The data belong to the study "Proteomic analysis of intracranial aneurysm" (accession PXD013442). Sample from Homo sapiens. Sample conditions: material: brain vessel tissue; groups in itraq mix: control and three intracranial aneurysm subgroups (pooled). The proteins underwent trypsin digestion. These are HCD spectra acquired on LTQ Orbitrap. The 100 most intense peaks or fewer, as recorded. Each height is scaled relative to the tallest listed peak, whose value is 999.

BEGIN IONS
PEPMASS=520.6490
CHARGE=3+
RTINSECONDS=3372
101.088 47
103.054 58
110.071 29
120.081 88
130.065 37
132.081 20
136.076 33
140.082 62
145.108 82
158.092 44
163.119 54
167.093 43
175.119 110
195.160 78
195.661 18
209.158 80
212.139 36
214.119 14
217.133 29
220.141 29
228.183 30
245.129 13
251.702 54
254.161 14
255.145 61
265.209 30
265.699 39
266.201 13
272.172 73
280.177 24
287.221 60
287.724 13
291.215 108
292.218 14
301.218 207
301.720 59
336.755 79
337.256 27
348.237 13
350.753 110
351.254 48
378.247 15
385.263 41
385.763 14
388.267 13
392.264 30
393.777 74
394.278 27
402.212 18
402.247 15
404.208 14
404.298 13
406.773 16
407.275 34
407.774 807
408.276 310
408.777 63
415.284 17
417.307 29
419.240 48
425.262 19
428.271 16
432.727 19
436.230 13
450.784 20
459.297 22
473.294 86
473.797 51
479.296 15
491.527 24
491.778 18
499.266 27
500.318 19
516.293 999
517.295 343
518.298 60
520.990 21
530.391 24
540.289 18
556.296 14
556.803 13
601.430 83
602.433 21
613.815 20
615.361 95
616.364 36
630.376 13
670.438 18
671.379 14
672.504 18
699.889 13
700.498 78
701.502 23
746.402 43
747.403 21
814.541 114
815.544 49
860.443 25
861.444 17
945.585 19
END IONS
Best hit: [+144.1021]-K[+144.1021]LAVNMVPFPR
Assignment confidence: 99%
PTMs: an iTRAQ 4-plex tag on the N-terminus and an iTRAQ 4-plex tag on K1 | Mass error: -0.6 ppm | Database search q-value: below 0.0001 | Stretches of unproven order: none
Peak identities: 175.12 y1; 272.17 y2; 419.24 y3; 516.29 y4; 615.36 y5; 746.40 y6; 860.44 y7; 417.31 b1; 209.16 b1 2+; 530.39 b2; 265.70 b2 2+; 601.43 b3; 301.22 b3 2+; 700.50 b4; 350.75 b4 2+; 814.54 b5; 407.77 b5 2+; 945.59 b6; 473.29 b6 2+; 158.09 y1-NH3; 254.16 y2-H2O; 255.15 y2-NH3; 402.21 y3-NH3; 499.27 y4-NH3; 672.50 a4; 214.12 internal VN; 217.13 internal PF-CO; 245.13 internal PF; 120.08 immonium F; 145.11 tag ion; 266.20 b2 2+ 13C; 301.72 b3 2+ 13C; 351.25 b4 2+ 13C; 408.28 b5 2+ 13C; 408.78 b5 2+ 13C2; 473.80 b6 2+ 13C; 517.30 y4 13C; 518.30 y4 13C2; 602.43 b3 13C; 616.36 y5 13C; 701.50 b4 13C; 747.40 y6 13C; 815.54 b5 13C; 861.44 y7 13C